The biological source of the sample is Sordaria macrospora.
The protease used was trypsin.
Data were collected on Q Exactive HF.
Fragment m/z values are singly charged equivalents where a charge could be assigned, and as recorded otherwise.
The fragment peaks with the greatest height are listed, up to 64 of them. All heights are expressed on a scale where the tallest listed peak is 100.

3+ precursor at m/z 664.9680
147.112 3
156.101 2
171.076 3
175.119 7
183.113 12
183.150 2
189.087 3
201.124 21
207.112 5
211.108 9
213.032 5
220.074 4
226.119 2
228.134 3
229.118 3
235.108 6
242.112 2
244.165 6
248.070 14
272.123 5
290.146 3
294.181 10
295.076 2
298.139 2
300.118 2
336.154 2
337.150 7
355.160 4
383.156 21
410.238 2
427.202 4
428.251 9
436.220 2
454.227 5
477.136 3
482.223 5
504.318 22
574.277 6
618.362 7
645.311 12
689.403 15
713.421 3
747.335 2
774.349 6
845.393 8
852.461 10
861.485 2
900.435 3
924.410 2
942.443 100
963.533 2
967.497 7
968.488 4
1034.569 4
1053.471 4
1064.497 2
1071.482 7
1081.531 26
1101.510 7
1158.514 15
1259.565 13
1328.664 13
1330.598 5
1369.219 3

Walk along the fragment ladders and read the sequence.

The precursor m/z of 664.9680 at charge 3+ translates to a neutral mass of 1991.882 Da.

Stepping through the y ions from the C-terminus, beginning from water plus a proton (19.018):
y1 175.119: +156.101 = R
y2 290.146: +115.027 = D
y3 427.202: +137.056 = H
y4 574.277: +147.075 = F
y5 645.311: +71.034 = A
y6 774.349: +129.038 = E
y7 845.393: +71.044 = A
y8 942.443: +97.050 = P
y9 1071.482: +129.039 = E
y10 1158.514: +87.032 = S
y11 1259.565: +101.051 = T
y12 1330.598: +71.033 = A
Delta mass, final y ion to intact peptide (MH+): 662.29 = an unassigned stretch

These steps get as far as (662.29 Da)ATSEPAEAFHDR, leaving the gaps open.

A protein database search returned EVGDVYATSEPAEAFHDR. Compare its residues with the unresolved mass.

The gap of 662.29 is EVGDVY, calculated 662.291.
Whole peptide: calculated 1991.886 Da, measured 1991.882.

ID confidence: confident, 99%
Interpreted peaks: y8+ 942.443, a2+ 201.124, b4-H2O+ 383.156, y10+ 1158.514, y11+ 1259.565, y5+ 645.311, b2-H2O+ 211.108, y7+ 845.393, y9+ 1071.482, y1+ 175.119, y4+ 574.277, y6+ 774.349, int YA 235.108, y12+ 1330.598, int VGD 272.123, int YA-CO 207.112, b5-H2O+ 482.223, y9-H2O+ 1053.471, y3+ 427.202, b2+ 229.118, int TS 189.087, int TS-H2O 171.076, y2+ 290.146, int EPA 298.139, y13++ 747.335, int YAT 336.154